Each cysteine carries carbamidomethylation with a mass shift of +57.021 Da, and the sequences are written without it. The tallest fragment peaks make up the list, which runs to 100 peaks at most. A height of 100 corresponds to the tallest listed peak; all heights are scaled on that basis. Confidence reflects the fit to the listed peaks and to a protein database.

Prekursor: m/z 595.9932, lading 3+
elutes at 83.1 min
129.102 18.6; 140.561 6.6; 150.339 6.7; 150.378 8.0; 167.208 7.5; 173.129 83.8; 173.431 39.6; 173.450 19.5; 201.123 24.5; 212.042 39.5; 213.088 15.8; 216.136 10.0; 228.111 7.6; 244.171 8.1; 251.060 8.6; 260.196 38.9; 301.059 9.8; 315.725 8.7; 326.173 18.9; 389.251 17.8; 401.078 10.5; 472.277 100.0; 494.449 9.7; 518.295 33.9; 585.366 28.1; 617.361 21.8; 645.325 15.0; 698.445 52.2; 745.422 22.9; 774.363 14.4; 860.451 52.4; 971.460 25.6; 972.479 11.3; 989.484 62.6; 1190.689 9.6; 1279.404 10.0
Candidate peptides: {"SKSENVENTVIIPDIK": "probable"}
Mods: none | Calculated monoisotopic mass: 1784.9520 Da | Error: +3.2 ppm | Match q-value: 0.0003 | Species: Mus musculus | Observed mass: 1784.958 Da
Fragment ions:
  129.102 y1-H2O
  216.136 b2
  260.196 y2
  326.173 internal IPD
  472.277 y4
  585.366 y5
  645.325 b6
  698.445 y6
  774.363 b7
  971.460 b9-H2O
Further peaks fit a co-eluting peptide: SLEDQVETLR [z=2] - b2 201.123, y3 389.251, y4 518.295, y5 617.361, y6 745.422, y7 860.451

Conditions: The sample material stems from Mus musculus. Digestion enzyme: trypsin. Fragmentation was done with HCD.